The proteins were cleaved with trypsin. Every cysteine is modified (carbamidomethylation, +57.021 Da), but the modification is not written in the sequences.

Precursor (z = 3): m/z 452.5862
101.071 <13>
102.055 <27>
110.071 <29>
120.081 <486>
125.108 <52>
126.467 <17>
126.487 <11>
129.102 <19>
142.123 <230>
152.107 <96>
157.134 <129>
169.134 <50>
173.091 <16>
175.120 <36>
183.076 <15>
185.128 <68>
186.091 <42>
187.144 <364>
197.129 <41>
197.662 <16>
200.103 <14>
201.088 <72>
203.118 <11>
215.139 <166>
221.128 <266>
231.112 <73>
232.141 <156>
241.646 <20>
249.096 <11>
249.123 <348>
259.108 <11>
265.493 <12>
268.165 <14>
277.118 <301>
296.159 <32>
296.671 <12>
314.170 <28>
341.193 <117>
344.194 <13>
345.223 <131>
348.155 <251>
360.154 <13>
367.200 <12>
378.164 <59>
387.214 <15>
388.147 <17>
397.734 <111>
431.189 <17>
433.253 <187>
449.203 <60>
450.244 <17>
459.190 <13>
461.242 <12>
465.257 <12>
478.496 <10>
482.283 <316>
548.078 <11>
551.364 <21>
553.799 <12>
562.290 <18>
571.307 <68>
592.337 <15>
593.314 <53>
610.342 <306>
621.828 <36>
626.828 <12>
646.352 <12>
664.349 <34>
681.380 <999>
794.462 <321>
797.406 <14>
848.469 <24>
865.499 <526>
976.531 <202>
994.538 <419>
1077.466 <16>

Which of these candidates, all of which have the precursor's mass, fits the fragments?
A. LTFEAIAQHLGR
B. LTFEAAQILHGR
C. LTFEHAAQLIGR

A fits best. Totals of matched b and y ions: 17 for A, 13 for B and 9 for C.

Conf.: high, 99%
Ions assigned: y1+ (175.120) | y2+ (232.141) | y3+ (345.223) | y4+ (482.283) | y4++ (241.646) | y5+ (610.342) | y6+ (681.380) | y6++ (341.193) | y7+ (794.462) | y7++ (397.734) | y8+ (865.499) | y8++ (433.253) | y9+ (994.538) | y10++ (571.307) | y11++ (621.828) | b2+ (215.139) | b5+ (562.290) | y4-NH3+ (465.257) | y5-NH3+ (593.314) | y6-NH3+ (664.349) | y8-NH3+ (848.469) | y9-H2O+ (976.531) | b2-H2O+ (197.129) | b3-H2O+ (344.194) | b10-H2O++ (553.799) | a2+ (187.144) | internal AI-CO (157.134) | internal EA-CO (173.091) | internal EA-H2O (183.076) | internal AI (185.128) | internal AQ (200.103) | internal EA (201.088) | internal TF-CO (221.128) | internal TF-H2O (231.112) | internal TF (249.123) | internal FE-H2O (259.108) | internal FE (277.118) | internal EAI-H2O (296.159) | internal EAI (314.170) | internal FEA (348.155) | internal TFE-H2O (360.154) | internal TFE (378.164) | internal TFEA (449.203) | internal IAQH (450.244) | internal FEAI (461.242) | imm(Q) (101.071) | imm(E) (102.055) | imm(H) (110.071) | imm(F) (120.081)